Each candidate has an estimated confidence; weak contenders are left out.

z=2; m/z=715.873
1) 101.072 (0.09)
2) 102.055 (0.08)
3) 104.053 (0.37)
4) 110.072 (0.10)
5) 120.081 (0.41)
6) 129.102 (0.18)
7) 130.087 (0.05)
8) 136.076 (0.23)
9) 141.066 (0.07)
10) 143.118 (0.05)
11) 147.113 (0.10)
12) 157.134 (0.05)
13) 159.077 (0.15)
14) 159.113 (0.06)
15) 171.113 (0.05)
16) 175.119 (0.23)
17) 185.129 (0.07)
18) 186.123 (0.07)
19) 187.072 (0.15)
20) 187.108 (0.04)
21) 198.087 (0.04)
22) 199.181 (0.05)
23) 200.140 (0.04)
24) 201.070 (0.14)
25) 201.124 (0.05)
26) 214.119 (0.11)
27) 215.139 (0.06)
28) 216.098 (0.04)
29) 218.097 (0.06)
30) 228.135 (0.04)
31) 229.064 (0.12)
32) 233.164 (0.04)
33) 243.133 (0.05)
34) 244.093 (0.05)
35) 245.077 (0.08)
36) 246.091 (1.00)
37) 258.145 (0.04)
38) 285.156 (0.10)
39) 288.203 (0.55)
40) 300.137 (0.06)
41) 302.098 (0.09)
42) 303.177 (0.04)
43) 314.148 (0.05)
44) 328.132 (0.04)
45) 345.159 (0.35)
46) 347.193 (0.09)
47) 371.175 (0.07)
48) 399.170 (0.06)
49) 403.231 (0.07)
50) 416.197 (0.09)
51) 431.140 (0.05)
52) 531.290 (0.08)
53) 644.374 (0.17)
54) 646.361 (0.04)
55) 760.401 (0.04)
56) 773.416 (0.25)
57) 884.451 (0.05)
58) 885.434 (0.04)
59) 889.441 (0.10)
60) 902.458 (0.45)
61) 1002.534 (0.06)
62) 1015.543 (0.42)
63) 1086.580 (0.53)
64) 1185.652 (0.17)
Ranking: {"MNVALEELQDLR": "firm, 99%"}
Protein match: Dynein heavy chain, cytoplasmic (Dhc64C, P37276); Position in protein: 1309-1320; Residues whose order the peaks leave open: M1-N2
Identified fragments:
101.072	imm. Q
102.055	imm. E
104.053	imm. M
143.118	internal VA-CO
157.134	internal AL-CO
171.113	internal VA
175.119	y(1)+
185.129	internal AL
186.123	internal NV-CO
214.119	internal NV
215.139	internal LE-CO
216.098	internal QD-CO
218.097	a(2)+
229.064	b(2)-NH3+
243.133	internal LE
244.093	internal QD
246.091	b(2)+
285.156	internal NVA
288.203	y(2)+
328.132	b(3)-NH3+
345.159	b(3)+
399.170	b(4)-NH3+
403.231	y(3)+
416.197	b(4)+
531.290	y(4)+
644.374	y(5)+
773.416	y(6)+
884.451	y(7)-H2O+
885.434	y(7)-NH3+
902.458	y(7)+
1015.543	y(8)+
1086.580	y(9)+
1185.652	y(10)+

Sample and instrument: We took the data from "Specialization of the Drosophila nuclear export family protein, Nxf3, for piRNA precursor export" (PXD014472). Sample origin: Drosophila melanogaster. Digestion was done with trypsin. Instrument and fragmentation method: Q Exactive HF, HCD.